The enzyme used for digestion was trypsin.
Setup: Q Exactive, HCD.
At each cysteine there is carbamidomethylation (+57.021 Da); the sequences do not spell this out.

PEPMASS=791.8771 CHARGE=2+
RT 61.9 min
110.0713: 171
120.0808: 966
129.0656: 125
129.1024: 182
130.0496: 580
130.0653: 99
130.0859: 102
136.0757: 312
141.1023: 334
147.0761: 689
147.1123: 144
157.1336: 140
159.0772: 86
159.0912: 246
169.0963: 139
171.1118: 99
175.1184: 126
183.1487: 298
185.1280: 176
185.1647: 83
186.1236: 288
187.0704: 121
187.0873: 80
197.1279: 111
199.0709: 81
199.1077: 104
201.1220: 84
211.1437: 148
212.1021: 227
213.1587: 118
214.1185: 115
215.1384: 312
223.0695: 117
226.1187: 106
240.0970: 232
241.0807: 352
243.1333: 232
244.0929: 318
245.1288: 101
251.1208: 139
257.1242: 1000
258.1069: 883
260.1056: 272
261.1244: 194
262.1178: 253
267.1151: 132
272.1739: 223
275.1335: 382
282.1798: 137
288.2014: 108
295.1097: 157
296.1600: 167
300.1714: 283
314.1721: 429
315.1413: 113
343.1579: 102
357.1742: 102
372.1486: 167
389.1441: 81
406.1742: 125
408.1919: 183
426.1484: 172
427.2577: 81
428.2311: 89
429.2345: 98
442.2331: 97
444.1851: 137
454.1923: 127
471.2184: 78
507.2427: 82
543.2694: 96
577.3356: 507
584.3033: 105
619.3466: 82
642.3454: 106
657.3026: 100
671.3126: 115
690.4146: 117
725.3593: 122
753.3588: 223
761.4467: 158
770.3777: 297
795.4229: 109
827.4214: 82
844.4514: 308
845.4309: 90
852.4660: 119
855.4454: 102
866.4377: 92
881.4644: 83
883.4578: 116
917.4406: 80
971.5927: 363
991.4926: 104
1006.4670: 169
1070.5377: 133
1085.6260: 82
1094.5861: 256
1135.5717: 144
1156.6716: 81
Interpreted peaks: {"147.0761": "y1", "275.1335": "y2", "406.1742": "y3", "300.1714": "b2", "428.2311": "b3", "671.3126": "b5", "770.3777": "b6", "883.4578": "b7", "129.0656": "y1-H2O", "130.0496": "y1-NH3", "257.1242": "y2-H2O", "258.1069": "y2-NH3", "389.1441": "y3-NH3", "753.3588": "b6-NH3", "866.4377": "b7-NH3", "272.1739": "a2", "343.1579": "int. ENV", "372.1486": "int. QEN", "408.1919": "int. IM(+15.99)F", "426.1484": "int. M(+15.99)FM", "444.1851": "int. WQE", "471.2184": "int. QENV", "120.0808": "F immonium", "159.0912": "W immonium"}
Candidate sequences:
* LWQENVIM(+15.99)FMQQ [very high]
PTMs: oxidation on M8
Calculated monoisotopic mass: 1581.7320 Da
Precursor error: +4.8 ppm
Explained intensity: 38%
Backbone bonds with an ion: 8 of 11
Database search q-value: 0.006
Observed mass: 1581.740 Da